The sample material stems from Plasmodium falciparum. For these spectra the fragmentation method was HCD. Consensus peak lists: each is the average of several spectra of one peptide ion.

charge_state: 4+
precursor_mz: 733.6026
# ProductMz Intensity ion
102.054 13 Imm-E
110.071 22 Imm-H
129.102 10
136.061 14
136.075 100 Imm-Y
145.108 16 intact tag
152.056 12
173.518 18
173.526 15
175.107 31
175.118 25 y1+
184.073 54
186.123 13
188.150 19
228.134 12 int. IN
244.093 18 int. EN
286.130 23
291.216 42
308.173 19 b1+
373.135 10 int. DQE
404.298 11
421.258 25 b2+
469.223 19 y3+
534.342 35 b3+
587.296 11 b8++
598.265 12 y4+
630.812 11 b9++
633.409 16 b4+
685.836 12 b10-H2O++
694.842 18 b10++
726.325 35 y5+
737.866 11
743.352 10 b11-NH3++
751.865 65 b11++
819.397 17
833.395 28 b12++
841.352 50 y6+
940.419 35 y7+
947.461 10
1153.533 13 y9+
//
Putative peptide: [iTRAQ4plex]-YILVC[Carbamidomethyl]ENHSQNYINVVDQEYMR (0.99)
PTMs: an iTRAQ 4-plex tag on the N-terminus and carbamidomethylation on C5; Calculated monoisotopic mass: 2930.3813 Da; Explained intensity: 68%; Bonds covered: 16 of 21; Protein's organism: Plasmodium falciparum; Order not fixed by the main ion series: C5-H8, N14-V15, Y20-M21